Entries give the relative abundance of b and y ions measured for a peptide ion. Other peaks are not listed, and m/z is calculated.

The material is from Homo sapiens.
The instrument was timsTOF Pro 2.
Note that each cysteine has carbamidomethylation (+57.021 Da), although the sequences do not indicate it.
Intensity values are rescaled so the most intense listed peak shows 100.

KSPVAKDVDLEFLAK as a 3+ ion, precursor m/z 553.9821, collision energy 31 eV
(331.234,48) (y3)
(478.302,100) (y4)
(525.279,29) (y9^2)
(589.327,78) (y10^2)
(607.345,14) (y5)
(624.845,36) (y11^2)
(720.429,48) (y6)
(722.906,29) (y13^2)
(726.414,75) (b7)
(766.422,91) (y14^2)
(825.483,30) (b8)
(835.456,16) (y7)
(934.524,13) (y8)
(940.510,78) (b9)
(1049.551,13) (y9)
(1177.646,53) (y10)
(1248.683,14) (y11)

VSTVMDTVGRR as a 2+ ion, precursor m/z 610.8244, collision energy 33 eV
(331.220,62) (y2)
(387.224,15) (b4)
(388.242,50) (y3)
(487.310,83) (y4)
(518.264,42) (b5)
(588.358,70) (y5)
(703.385,15) (y6)
(834.425,100) (y7)
(1034.541,17) (y9)
(1046.530,35) (b10)

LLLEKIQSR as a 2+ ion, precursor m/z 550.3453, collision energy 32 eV
(227.175,13) (b2)
(340.259,13) (b3)
(390.210,52) (y3)
(503.294,53) (y4)
(631.389,55) (y5)
(760.431,100) (y6)
(873.515,27) (y7)
(986.599,26) (y8)

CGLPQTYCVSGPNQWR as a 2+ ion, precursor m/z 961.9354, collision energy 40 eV
(331.143,100) (b3)
(428.196,29) (b4)
(489.257,26) (y3)
(556.255,47) (b5)
(657.302,45) (b6)
(700.353,63) (y5)
(757.374,68) (y6)
(820.366,26) (b7)
(844.406,29) (y7)
(980.396,24) (b8)
(1079.465,56) (b9)
(1103.505,29) (y9)
(1166.497,13) (b10)
(1266.568,54) (y10)
(1367.616,13) (y11)
(1434.614,11) (b13)
(1495.675,25) (y12)
(1562.673,13) (b14)
(1592.727,26) (y13)

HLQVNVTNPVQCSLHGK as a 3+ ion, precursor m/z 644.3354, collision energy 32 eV
(296.664,44) (b5^2)
(341.193,67) (y3)
(379.209,85) (b3)
(396.722,100) (b7^2)
(478.277,35) (b4)
(502.270,68) (b9^2)
(513.263,60) (y9^2)
(541.309,55) (y5)
(592.320,34) (b5)
(691.389,68) (b6)
(701.340,67) (y6)
(792.436,36) (b7)
(795.906,49) (b14^2)
(829.398,14) (y7)
(906.479,91) (b8)
(1025.520,29) (y9)
(1102.600,10) (b10)
(1139.563,11) (y10)

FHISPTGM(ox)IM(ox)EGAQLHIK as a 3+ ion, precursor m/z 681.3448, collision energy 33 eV
(285.135,67) (b2)
(397.256,12) (y3)
(398.219,75) (b3)
(485.251,54) (b4)
(521.771,40) (y9^2)
(702.818,26) (b13^2)
(766.457,14) (y7)
(779.392,30) (y14^2)
(879.450,51) (y16^2)
(887.408,100) (b8)
(895.500,81) (y8)
(1000.492,12) (b9)

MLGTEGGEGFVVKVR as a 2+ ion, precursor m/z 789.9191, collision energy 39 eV
(245.132,24) (b2)
(274.187,21) (y2)
(402.282,100) (y3)
(403.201,11) (b4)
(501.351,69) (y4)
(532.244,29) (b5)
(600.419,63) (y5)
(775.329,18) (b8)
(804.509,47) (y7)
(933.552,9) (y8)
(990.573,57) (y9)
(1047.595,9) (y10)
(1176.637,12) (y11)
(1277.685,9) (y12)
(1305.651,21) (b13)
(1334.706,48) (y13)
(1447.790,20) (y14)

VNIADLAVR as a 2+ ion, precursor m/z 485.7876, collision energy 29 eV
(214.119,82) (b2)
(274.187,25) (y2)
(327.203,63) (b3)
(345.224,100) (y3)
(458.309,59) (y4)
(573.336,70) (y5)
(626.351,49) (b6)
(644.373,77) (y6)
(697.388,27) (b7)
(757.457,79) (y7)
(871.500,48) (y8)

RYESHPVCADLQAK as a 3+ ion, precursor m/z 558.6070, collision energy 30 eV
(218.150,5) (y2)
(337.156,18) (b5^2)
(346.208,32) (y3)
(385.683,11) (b6^2)
(403.197,4) (y7^2)
(435.217,30) (b7^2)
(449.214,13) (b3)
(459.293,38) (y4)
(501.258,34) (y9^2)
(515.232,26) (b8^2)
(536.246,19) (b4)
(550.751,17) (b9^2)
(574.320,4) (y5)
(608.264,89) (b10^2)
(613.303,4) (y11^2)
(645.357,12) (y6)
(664.806,26) (b11^2)
(673.305,100) (b5)
(728.836,24) (b12^2)
(805.387,29) (y7)
(869.426,9) (b7)
(904.456,19) (y8)
(1215.521,9) (b10)